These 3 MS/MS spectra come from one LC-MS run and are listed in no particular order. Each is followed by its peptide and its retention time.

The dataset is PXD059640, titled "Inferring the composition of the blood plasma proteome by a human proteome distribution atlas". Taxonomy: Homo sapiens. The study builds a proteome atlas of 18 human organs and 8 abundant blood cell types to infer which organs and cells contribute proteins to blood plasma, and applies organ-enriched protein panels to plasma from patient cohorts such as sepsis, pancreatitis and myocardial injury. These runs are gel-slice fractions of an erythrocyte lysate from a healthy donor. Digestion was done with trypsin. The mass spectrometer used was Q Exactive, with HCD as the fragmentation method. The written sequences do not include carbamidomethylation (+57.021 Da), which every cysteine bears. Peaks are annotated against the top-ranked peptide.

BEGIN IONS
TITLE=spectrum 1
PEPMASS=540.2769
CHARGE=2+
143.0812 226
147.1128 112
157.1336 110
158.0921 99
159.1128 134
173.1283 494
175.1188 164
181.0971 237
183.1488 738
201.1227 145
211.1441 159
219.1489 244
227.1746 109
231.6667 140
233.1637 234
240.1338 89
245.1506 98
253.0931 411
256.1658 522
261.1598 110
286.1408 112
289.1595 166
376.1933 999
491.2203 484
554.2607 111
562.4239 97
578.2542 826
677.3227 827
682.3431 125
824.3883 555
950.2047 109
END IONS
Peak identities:
175.1188: y(1)
376.1933: y(3)
491.2203: y(4)
578.2542: y(5)
677.3227: y(6)
824.3883: y(7)
143.0812: b(2)
256.1658: b(3)
158.0921: y(1)-NH3
233.1637: LF-CO internal
261.1598: LF internal
Top candidate: AALFVSN(+0.98)NSR
Match probability: 0.95
tR = 46.9 min

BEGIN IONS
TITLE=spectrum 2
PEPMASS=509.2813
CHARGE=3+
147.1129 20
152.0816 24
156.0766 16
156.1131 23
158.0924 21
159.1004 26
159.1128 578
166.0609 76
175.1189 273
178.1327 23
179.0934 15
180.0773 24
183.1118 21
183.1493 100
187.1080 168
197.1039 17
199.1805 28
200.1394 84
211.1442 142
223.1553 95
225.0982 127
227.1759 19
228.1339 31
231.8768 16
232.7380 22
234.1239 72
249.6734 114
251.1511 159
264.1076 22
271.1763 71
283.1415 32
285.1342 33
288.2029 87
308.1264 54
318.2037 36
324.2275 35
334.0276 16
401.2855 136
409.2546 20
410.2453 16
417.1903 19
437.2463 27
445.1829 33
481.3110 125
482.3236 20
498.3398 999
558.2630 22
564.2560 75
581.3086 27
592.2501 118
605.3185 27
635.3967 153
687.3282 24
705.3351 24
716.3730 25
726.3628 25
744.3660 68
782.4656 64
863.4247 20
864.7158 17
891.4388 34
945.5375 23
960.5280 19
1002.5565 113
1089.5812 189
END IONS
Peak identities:
175.1189: y(1)
288.2029: y(2)
401.2855: y(3)
498.3398: y(4)
249.6734: y(4)²⁺
635.3967: y(5)
318.2037: y(5)²⁺
782.4656: y(6)
945.5375: y(7)
1002.5565: y(8)
1089.5812: y(9)
187.1080: b(2)
437.2463: b(4)
581.3086: b(6)
744.3660: b(7)
891.4388: b(8)
158.0924: y(1)-NH3
271.1763: y(2)-NH3
481.3110: y(4)-NH3
605.3185: y(10)-NH3²⁺
726.3628: b(7)-H2O
159.1128: a(2)
409.2546: a(4)
716.3730: a(7)
183.1493: PL-CO internal
197.1039: HS-CO internal
199.1805: LL-CO internal
211.1442: PL internal
223.1553: LH-CO internal
225.0982: HS internal
227.1759: LL internal
251.1511: LH internal
285.1342: FH internal
308.1264: SGY internal
324.2275: PLL internal
445.1829: HSGY internal
Top candidate: SVLHSGYFHPLLR
Match probability: 0.99
tR = 56.0 min

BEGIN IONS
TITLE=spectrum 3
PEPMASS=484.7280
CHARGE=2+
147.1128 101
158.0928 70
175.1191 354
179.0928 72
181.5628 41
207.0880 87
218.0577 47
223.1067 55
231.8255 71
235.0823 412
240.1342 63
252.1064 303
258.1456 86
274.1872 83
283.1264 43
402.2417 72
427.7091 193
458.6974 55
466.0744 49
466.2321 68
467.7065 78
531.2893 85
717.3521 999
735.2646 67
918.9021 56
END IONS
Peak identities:
175.1191: y(1)
274.1872: y(2)
402.2417: y(3)
531.2893: y(4)
717.3521: y(6)
427.7091: y(7)²⁺
252.1064: b(2)
158.0928: y(1)-NH3
235.0823: b(2)-NH3
Top candidate: NHGEEQVR
Match probability: 0.90
tR = 31.7 min